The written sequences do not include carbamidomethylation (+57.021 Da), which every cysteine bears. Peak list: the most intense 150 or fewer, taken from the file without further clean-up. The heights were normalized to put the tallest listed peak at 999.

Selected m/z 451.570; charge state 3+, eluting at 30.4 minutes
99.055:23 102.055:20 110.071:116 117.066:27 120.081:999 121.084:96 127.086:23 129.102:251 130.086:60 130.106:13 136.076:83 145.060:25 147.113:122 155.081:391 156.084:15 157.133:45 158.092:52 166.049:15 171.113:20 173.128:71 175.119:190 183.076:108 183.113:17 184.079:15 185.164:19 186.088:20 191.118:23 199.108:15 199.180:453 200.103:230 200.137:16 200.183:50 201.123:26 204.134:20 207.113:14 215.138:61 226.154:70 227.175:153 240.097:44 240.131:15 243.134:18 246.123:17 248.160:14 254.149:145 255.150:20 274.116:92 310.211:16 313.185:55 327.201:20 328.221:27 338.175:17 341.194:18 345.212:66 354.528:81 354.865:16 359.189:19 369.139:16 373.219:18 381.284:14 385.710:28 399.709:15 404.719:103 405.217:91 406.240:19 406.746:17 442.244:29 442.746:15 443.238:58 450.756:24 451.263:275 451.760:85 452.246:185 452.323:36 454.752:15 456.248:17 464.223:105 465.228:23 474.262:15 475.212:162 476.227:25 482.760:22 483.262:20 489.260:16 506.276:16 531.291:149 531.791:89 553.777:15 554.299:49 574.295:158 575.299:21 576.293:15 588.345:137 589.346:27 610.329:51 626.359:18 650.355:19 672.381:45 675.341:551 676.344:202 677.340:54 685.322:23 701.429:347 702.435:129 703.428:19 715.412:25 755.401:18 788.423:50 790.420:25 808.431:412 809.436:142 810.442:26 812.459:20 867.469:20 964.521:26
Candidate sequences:
1. GSFPGVPTHQPTK 99%
Modifications: none | Molecular formula: C61H93N17O18 | Matched intensity: 40% | Cleavages seen: 8 of 12 | Species: Nasonia vitripennis | Measured neutral mass: 1351.688 Da
Annotation:
147.11  y1
248.16  y2
345.21  y3
610.33  y5
808.43  y7
404.72  y7(2+)
964.52  y9
482.76  y9(2+)
531.29  y10(2+)
354.53  y10(3+)
145.06  b2
129.10  y1-H2O
130.09  y1-NH3
327.20  y3-H2O
456.25  y4-NH3
790.42  y7-H2O
274.12  b3-H2O
117.07  a2
254.15  internal PGV
452.25  internal PGVPT
464.22  internal PTHQ
110.07  immonium H
120.08  immonium F
121.08  immonium F M+1
130.11  y1-H2O M+1
255.15  internal PGV M+1
354.87  y10(3+) M+1
405.22  y7(2+) M+1
465.23  internal PTHQ M+1
483.26  y9(2+) M+1
531.79  y10(2+) M+1
809.44  y7 M+1
810.44  y7 M+2

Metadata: Sample from Nasonia vitripennis. Digestion was done with trypsin. The mass spectrometer was Q Exactive HF.